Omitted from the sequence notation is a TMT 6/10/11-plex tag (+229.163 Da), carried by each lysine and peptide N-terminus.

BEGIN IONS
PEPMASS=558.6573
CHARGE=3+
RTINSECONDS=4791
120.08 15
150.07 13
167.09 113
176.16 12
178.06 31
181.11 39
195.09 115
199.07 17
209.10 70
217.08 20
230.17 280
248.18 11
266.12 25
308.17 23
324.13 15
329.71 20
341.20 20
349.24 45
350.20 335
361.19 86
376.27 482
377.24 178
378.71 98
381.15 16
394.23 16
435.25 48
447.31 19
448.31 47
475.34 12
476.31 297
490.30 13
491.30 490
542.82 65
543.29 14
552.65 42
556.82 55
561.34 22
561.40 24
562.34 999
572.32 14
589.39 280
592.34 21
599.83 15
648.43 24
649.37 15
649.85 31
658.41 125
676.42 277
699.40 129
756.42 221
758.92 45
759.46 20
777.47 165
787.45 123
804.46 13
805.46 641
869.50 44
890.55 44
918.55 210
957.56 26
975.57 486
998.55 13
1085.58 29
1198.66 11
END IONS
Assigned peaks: 562.34 y(3), 805.46 b(5), 491.30 y(2), 975.57 b(7), 376.27 y(1), 350.20 y(4) 2+, 476.31 b(2), 230.17 whole tag, 589.39 b(3), 676.42 b(4), 756.42 y(5), 918.55 b(6), 377.24 b(1), 777.47 a(5), 699.40 y(4), 658.41 b(4)-H2O, 787.45 b(5)-H2O, 195.09 internal-GH, 167.09 internal-GH-CO, 378.71 y(5) 2+, 209.10 internal-HA, 556.82 b(8) 2+, 435.25 y(6) 2+, 448.31 a(2), 349.24 a(1), 869.50 y(6), 890.55 a(6), 552.65 precursor-H2O 3+, 181.11 internal-HA-CO, 649.85 b(10) 2+, 1085.58 y(8), 957.56 b(7)-H2O, 266.12 internal-GHA, 648.43 a(4), 561.40 a(3), 308.17 internal-LGH, 592.34 b(9) 2+, 341.20 y(4)-H2O 2+, 217.08 internal-SE, 199.07 internal-SE-H2O, 381.15 internal-GHAD, 599.83 y(9) 2+, 324.13 internal-HAD, 649.37 y(10) 2+, 120.08 imm(F), 543.29 y(8) 2+, 998.55 y(7), 1198.66 y(9)
Leading candidate: FVLSELGHADK
Match probability: 0.99
Lower-ranked matches: none close
Elemental formula: C71[13C]8H126N16[15N]2O21; Monoisotopic mass: 1672.9554 Da; Mass error: -3.2 ppm; Explained intensity: 94%; Backbone bonds with an ion: 10 of 10; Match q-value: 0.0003; Neutral mass: 1672.950 Da

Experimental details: Biological source: Drosophila melanogaster. Sample details: run type: fraction series; strain: w1118; material: thorax (skeletal muscle), male; mixed conditions: age 1 week and 8 weeks; fraction: 3. The protease used was trypsin. The measurements used Orbitrap Fusion as the mass spectrometer and HCD for fragmentation.